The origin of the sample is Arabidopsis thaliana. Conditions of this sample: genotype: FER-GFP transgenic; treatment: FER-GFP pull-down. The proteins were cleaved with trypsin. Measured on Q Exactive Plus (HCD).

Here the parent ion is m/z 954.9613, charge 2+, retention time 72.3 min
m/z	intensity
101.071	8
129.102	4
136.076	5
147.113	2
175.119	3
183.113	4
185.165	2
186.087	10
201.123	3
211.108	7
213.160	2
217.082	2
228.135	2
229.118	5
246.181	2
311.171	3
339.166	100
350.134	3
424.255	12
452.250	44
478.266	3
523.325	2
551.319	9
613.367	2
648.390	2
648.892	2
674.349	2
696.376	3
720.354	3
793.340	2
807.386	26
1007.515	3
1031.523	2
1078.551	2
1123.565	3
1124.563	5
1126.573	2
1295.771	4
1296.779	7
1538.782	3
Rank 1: ANISTNNYALDEVEEVK - 0.65 / none of these - 0.35
Neutral mass: 1907.908 Da
Fragment ions: y1-H2O (129.102) | imm(Y) (136.076) | y1 (147.113) | b2 (186.087) | y2 (246.181) | y9 (1031.523)